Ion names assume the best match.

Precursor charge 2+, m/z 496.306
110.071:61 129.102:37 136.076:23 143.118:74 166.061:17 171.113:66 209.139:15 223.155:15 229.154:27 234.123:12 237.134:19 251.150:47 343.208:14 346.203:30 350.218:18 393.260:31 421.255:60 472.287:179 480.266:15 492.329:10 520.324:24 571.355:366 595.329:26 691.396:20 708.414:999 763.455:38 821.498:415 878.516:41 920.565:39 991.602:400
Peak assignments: 110.07 is immonium H; 143.12 is a2; 171.11 is b2; 223.16 is internal-LH-CO; 229.15 is y2; 251.15 is internal-LH; 343.21 is internal-SVR; 350.22 is internal-VLH; 393.26 is a4; 421.26 is b4; 480.27 is internal-HSVR; 571.36 is y5; 708.41 is y6; 763.46 is b7; 821.50 is y7; 920.57 is y8; 991.60 is prec
Assignment: AVLHSVRIP (confidence 45%) / GIIHVISRP (confidence 40%) / AVLHVSRIP (confidence 15%)

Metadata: Conditions of this sample: organism: Homo sapiens infected with Mycobacterium bovis BCG; strain: THP-1; material: macrophage-like cells (PMA-differentiated); treatment: infection with BCG-GFP; extract: HLA class I-bound peptides (W6/32 immunoprecipitation); fraction: pooled odd HPLC fractions. Note that the peptides were measured with no protease digestion. Spectra from Orbitrap Fusion Lumos.